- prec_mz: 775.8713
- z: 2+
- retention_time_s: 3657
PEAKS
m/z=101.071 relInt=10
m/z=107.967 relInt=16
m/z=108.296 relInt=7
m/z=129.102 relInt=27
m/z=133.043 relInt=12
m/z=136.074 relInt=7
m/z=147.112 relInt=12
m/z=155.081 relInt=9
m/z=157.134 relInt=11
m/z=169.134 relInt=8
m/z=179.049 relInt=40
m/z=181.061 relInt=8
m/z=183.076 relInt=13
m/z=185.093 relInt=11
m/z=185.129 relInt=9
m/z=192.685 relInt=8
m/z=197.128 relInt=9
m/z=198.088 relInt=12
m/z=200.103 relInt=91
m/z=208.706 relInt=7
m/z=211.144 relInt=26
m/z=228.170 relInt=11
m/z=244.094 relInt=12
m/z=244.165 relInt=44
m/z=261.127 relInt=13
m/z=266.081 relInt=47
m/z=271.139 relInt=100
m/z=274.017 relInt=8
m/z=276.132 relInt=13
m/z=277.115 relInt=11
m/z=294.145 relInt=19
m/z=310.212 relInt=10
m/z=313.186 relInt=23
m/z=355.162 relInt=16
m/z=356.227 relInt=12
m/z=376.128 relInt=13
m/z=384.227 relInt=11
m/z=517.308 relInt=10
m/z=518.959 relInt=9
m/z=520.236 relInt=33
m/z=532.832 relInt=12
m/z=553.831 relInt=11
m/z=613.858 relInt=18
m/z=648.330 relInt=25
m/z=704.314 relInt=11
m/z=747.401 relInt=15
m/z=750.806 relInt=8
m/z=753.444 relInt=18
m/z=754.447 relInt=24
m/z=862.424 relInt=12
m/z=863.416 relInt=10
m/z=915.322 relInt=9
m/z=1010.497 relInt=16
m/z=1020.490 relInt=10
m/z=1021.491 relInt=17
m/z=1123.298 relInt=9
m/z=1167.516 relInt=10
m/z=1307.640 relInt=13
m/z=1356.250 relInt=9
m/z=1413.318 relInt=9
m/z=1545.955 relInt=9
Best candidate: AQALM[Oxidation]SADVKPEQF
Reliability: high
Modified residues: oxidation on M5
Molecular formula: C67H107N17O23S
Intensity explained: 41%
Cleavages seen: 9 of 13
Precursor neutral mass: 1549.728 Da
Order taken from the database: A1-Q2, S6-A7, P11-E12, Q13-F14
Fragment matches: 294.145 -> y2+ | 520.236 -> y4+ | 648.330 -> y5+ | 747.401 -> y6+ | 862.424 -> y7+ | 1020.490 -> y9+ | 1167.516 -> y10+ | 200.103 -> b2+ | 271.139 -> b3+ | 384.227 -> b4+ | 276.132 -> y2-H2O+ | 277.115 -> y2-NH3+ | 183.076 -> b2-NH3+ | 356.227 -> a4+ | 313.186 -> internal QAL | 355.162 -> internal PEQ | 101.071 -> imm. Q

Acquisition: The study covers Physcomitrium patens and Arabidopsis thaliana. Enzymatic digestion was performed using trypsin. What were the spectra measured on? Q Exactive.